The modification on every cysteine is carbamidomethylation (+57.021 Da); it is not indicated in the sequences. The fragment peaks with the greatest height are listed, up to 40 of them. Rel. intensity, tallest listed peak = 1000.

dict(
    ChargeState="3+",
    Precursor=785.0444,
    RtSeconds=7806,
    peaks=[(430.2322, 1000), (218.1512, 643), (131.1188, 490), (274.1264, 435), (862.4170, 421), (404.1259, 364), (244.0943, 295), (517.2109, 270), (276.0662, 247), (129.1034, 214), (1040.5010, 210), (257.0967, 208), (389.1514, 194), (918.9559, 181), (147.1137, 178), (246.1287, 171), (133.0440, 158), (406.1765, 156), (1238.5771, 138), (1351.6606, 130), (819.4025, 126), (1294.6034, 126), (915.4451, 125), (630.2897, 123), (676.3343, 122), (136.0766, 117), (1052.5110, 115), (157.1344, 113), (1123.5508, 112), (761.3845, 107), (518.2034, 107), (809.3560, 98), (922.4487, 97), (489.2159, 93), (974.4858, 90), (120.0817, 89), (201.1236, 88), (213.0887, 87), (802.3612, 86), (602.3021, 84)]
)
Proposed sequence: ICDQISDAVLDAHLQ[Deamidated]QDPDAK
Confidence: toss-up
Other candidates: ICDQISDAVLDAHLQQ[Deamidated]DPDAK, toss-up
Protein match: S-adenosylmethionine synthase isoform type-2 (MAT2A, P31153)
Location: 33-53
Measured neutral mass: 2352.111 Da
Ions assigned (best match): 129.10 is y1-H2O, 133.04 is C(cam) immonium, 147.11 is y1, 201.12 is y2-NH3, 213.09 is int(DP), 218.15 is y2, 244.09 is int(DQ), 246.13 is a2, 274.13 is b2, 276.07 is int(CD), 389.15 is b3, 404.13 is int(CDQ), 430.23 is y4, 489.22 is a4, 517.21 is b4, 602.30 is a5, 630.29 is b5, 676.33 is y12++, 761.38 is y14++, 802.36 is y7, 862.42 is y16++, 915.45 is y8, 918.96 is y17++, 974.49 is y18-NH3++, 1040.50 is y19++, 1052.51 is y9, 1123.55 is y10, 1238.58 is y11, 1351.66 is y12

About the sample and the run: The biological material was derived from Homo sapiens. Recorded for this sample: method: Q Exactive, LC-MS/MS. Protease used: trypsin. Note that fragmentation was by HCD.